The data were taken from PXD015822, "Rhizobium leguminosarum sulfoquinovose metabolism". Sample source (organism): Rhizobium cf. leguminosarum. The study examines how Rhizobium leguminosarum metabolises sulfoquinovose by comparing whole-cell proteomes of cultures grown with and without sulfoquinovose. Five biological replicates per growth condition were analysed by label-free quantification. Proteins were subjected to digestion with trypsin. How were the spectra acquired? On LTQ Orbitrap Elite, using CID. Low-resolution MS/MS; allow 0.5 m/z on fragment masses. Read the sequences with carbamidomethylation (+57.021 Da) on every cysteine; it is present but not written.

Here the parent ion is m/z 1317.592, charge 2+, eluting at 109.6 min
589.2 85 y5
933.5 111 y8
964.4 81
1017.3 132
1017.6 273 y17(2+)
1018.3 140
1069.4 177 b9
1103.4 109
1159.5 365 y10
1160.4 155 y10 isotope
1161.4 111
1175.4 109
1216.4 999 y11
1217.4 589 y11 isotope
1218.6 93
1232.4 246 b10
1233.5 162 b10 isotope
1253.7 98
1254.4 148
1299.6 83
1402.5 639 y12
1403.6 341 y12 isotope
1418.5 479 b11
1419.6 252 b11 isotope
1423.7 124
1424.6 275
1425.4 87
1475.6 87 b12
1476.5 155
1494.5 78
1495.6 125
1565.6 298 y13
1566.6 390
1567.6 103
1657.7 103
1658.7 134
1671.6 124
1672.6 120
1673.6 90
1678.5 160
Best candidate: ADVWEPEELYWGPEGTWLGDER
Confidence: probable
Not ruled out: none found
Elemental formula: C121H164N28O39; Monoisotopic mass: 2633.1710 Da; Cleavages seen: 7 of 21; Order not fixed by the main ion series: A1-E5, P6-L9, P13-E14, G15-W17, L18-R22